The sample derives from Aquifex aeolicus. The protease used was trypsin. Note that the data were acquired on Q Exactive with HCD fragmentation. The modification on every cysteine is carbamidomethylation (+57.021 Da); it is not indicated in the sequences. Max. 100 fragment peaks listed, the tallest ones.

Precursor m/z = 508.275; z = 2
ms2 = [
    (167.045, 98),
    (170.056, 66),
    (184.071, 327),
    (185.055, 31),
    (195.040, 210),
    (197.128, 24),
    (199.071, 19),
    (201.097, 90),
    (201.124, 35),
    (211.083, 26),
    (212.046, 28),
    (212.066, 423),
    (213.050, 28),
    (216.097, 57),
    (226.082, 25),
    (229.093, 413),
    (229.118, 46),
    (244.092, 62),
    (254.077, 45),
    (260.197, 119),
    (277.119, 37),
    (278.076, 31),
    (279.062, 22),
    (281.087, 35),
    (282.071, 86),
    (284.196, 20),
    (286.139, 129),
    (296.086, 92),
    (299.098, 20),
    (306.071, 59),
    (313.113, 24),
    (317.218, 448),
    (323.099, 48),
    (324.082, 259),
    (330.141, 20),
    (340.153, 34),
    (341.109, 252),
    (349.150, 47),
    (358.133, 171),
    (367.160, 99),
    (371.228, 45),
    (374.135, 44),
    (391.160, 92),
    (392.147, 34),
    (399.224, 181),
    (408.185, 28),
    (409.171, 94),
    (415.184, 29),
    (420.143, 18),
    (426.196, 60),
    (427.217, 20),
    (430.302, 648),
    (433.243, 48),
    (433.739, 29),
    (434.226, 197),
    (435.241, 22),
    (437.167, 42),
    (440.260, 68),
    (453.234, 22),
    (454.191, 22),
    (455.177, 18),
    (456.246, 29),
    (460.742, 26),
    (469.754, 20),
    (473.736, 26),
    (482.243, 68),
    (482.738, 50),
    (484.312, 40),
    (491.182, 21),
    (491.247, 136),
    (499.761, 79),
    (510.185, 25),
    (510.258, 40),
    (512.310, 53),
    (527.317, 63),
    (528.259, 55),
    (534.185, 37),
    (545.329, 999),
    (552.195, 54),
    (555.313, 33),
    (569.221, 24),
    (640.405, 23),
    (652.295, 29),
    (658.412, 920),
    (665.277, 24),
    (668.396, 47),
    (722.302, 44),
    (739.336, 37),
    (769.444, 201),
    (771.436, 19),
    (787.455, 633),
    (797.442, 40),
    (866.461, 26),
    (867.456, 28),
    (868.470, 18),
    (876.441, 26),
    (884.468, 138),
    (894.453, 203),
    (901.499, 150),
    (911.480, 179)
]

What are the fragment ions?
260.197: y_2 +IK
317.218: y_3 +G
430.302: y_4 +L
545.329: y_5 +D
658.412: y_6 +L
787.455: y_7 +E
901.499: y_8 +N
229.093: b_2 +NN
358.133: b_3 +E
527.317: y_5-H2O
640.405: y_6-H2O
769.444: y_7-H2O
884.468: y_8-NH3
211.083: b_2-H2O
212.066: b_2-NH3
341.109: b_3-NH3
454.191: b_4-NH3
569.221: b_5-NH3
201.097: a_2
330.141: a_3
499.761: parent-NH3^2
201.124: internal-LD-CO
216.097: internal-NE-CO
226.082: internal-NE-H2O
229.118: internal-LD
244.092: internal-NE
284.196: internal-LGI
286.139: internal-DLG
399.224: internal-LDLG

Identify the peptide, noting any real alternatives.
1) NNELDLGIK	almost certain

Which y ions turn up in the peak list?
y2, y3, y4, y5, y6, y7 and y8.

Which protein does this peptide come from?
Outer membrane protein c (oprC, O66812), residues 473 to 481.

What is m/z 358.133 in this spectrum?
It is b_3 at m/z 358.133: the first 3 residues (NNE), charge 1+.

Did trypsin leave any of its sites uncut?
Zero.